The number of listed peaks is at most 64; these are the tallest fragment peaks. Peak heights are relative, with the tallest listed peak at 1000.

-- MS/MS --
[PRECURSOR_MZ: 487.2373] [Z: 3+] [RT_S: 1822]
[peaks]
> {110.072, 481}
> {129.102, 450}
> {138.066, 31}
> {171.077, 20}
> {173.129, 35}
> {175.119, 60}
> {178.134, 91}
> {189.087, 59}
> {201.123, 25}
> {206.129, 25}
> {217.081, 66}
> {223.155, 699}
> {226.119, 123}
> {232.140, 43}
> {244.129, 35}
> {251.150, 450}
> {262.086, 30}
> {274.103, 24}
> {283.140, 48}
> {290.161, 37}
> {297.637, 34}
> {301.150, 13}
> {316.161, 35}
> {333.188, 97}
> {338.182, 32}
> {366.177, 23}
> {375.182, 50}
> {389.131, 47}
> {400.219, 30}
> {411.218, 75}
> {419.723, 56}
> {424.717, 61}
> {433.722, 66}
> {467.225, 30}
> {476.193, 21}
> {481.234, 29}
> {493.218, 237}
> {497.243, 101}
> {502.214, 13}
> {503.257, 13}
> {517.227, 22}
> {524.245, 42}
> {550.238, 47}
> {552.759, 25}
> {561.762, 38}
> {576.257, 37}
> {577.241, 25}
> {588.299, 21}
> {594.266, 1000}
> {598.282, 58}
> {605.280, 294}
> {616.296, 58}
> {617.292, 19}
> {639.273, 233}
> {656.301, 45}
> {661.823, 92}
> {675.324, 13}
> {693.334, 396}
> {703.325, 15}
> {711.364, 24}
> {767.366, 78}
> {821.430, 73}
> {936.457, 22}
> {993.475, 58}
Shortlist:
- HISEGDKVTC(+57.02)TGR - 99%
Mods: carbamidomethylation on C10
Molecular formula: C58H98N20O22S
Calculated mass: 1458.6885 Da
Share of listed intensity explained: 81%
Backbone bonds with an ion: 12 of 12
Neutral mass: 1458.690 Da
Cleavage: one end was not made by the enzyme
Order not fixed by the main ion series: none
Fragment matches: 175.12: y1, 232.14: y2, 333.19: y3, 493.22: y4, 594.27: y5, 297.64: y5(2+), 693.33: y6, 821.43: y7, 411.22: y7(2+), 936.46: y8, 993.48: y9, 497.24: y9(2+), 561.76: y10(2+), 605.28: y11(2+), 661.82: y12(2+), 251.15: b2, 338.18: b3, 467.23: b4, 524.25: b5, 639.27: b6, 767.37: b7, 433.72: b8(2+), 316.16: y3-NH3, 476.19: y4-NH3, 576.26: y5-H2O, 577.24: y5-NH3, 675.32: y6-H2O, 552.76: y10-H2O(2+), 375.18: b7-H2O(2+), 424.72: b8-H2O(2+), 223.16: a2, 481.23: parent-H2O(3+), 173.13: int IS-CO, 189.09: int SE-CO, 201.12: int IS, 217.08: int SE, 244.13: int DK, 262.09: int TC(+57.02), 274.10: int SEG, 301.15: int GDK, 389.13: int SEGD, 400.22: int GDKV, 110.07: imm. H

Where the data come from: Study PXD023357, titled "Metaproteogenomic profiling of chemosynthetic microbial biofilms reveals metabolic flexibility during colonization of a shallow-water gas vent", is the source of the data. Recorded for this sample: organism: microbial mat metagenome (Epsilon- and Gammaproteobacteria); material: filamentous microbial biofilm; setting: shallow-water marine gas vent, about 3 m depth; extract: total protein, Laemmli buffer and urea, in-gel trypsin digest; method: label-free nanoLC-MS/MS, C18, Q Exactive HF, data-dependent acquisition. Proteolytic enzyme: trypsin.